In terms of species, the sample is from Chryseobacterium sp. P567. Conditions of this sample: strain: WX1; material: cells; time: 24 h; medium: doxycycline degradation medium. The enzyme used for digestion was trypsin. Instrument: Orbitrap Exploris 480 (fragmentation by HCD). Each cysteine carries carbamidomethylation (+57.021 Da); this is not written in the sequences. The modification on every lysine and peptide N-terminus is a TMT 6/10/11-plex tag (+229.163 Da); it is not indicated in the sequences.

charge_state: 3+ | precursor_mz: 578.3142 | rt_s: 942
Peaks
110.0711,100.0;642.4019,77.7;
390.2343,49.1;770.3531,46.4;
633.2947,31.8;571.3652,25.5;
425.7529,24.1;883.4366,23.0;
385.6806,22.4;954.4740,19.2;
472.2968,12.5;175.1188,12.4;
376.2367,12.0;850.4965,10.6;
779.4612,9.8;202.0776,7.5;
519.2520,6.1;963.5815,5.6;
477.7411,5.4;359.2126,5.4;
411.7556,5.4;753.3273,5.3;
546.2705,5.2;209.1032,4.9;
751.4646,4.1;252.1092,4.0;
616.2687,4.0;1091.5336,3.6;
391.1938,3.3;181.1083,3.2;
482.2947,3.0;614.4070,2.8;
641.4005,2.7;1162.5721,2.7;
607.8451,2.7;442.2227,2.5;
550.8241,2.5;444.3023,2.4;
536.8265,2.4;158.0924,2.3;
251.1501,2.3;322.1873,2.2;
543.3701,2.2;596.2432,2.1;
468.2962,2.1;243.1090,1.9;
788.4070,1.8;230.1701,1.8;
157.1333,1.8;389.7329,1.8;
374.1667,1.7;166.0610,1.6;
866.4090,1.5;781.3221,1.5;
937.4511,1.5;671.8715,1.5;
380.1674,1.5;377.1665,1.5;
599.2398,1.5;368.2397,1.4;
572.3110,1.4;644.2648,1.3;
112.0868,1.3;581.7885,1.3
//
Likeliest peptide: ELVAHAIHNQSER
Reliability: very strong, 99%
Not ruled out: none in contention
Chemical formula: C71[13C]4H122N23[15N]O23 | Monoisotopic mass: 1731.9219 Da | Share of listed intensity explained: 92% | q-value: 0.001 | Stretches of unproven order: S11-E12
Ions assigned: 175.1188 is y1; 391.1938 is y3; 519.2520 is y4; 633.2947 is y5; 770.3531 is y6; 385.6806 is y6++; 883.4366 is y7; 442.2227 is y7++; 954.4740 is y8; 477.7411 is y8++; 1091.5336 is y9; 546.2705 is y9++; 1162.5721 is y10; 581.7885 is y10++; 359.2126 is b1; 472.2968 is b2; 571.3652 is b3; 642.4019 is b4; 779.4612 is b5; 390.2343 is b5++; 850.4965 is b6; 425.7529 is b6++; 963.5815 is b7; 482.2947 is b7++; 550.8241 is b8++; 607.8451 is b9++; 671.8715 is b10++; 158.0924 is y1-NH3; 374.1667 is y3-NH3; 616.2687 is y5-NH3; 753.3273 is y6-NH3; 377.1665 is y6-NH3++; 866.4090 is y7-NH3; 937.4511 is y8-NH3; 444.3023 is a2; 543.3701 is a3; 614.4070 is a4; 751.4646 is a5; 572.3110 is p-H2O+++; 181.1083 is internal AH-CO; 209.1032 is internal AH; 243.1090 is internal NQ; 251.1501 is internal IH; 252.1092 is internal HN; 322.1873 is internal HAI; 380.1674 is internal HNQ; 110.0711 is H immonium; 112.0868 is R-NH3 immonium; 230.1701 is tag ion